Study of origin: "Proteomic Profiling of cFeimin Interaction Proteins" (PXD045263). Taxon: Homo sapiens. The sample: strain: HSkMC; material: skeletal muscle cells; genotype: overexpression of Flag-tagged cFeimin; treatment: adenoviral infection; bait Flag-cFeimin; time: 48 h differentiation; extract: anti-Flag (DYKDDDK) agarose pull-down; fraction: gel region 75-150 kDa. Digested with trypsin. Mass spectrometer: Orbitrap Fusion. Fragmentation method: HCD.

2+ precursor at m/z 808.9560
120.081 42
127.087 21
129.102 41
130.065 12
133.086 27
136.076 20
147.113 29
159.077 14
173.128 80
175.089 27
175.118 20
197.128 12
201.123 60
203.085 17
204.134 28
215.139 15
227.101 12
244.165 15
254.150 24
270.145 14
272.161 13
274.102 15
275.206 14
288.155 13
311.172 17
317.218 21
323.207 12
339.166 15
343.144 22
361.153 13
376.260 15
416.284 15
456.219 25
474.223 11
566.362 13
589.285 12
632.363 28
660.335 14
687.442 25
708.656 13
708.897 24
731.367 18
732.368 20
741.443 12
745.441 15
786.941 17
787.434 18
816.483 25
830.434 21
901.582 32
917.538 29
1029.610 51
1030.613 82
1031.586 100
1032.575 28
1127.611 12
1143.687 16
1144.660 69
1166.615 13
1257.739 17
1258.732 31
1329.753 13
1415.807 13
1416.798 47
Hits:
#1 SISADIETIGEILKK | 0.99
Mods: none
Precursor error: -3.6 ppm
Matched intensity: 37%
Organism: Homo sapiens
Measured neutral mass: 1615.897 Da
Peptide ends: one end was not made by the enzyme
Peak annotations: 1030.613 is y9 | 173.128 is a2 | 201.123 is b2 | 1416.798 is y13 | 129.102 is y1-H2O | 901.582 is y8 | 1258.732 is y11 | 147.113 is y1 | 687.442 is y6 | 708.897 is y13++ | 254.150 is internal-ISA-H2O | 1143.687 is y10 | 274.102 is internal-SAD | 270.145 is b3-H2O | 275.206 is y2 | 288.155 is b3 | 272.161 is internal-ISA | 1329.753 is y12 | 474.223 is b5